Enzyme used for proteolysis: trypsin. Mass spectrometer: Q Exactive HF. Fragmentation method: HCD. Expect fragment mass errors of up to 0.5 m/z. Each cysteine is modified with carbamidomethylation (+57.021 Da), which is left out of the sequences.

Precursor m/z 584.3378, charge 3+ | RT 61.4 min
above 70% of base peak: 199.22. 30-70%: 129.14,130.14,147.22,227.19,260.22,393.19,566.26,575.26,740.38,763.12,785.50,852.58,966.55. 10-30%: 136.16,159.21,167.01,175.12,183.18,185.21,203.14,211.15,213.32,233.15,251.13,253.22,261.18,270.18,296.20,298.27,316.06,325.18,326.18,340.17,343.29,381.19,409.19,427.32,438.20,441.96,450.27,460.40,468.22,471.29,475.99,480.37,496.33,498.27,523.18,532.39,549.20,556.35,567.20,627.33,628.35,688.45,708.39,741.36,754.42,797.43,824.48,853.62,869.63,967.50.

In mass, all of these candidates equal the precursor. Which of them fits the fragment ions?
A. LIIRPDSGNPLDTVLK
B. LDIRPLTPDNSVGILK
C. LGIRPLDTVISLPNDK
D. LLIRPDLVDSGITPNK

(A)

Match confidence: 99%
What each peak is: 147.22 y1+; 260.22 y2+; 460.40 y4+; 575.26 y5+; 688.45 y6+; 785.50 y7+; 450.27 y8++; 763.12 y14++; 227.19 b2+; 496.33 b4+; 708.39 b6+; 852.58 b8+; 966.55 b9+; 532.39 b10++; 129.14 y1-H2O+; 199.22 a2+; 853.62 b8+ isotope; 967.50 b9+ isotope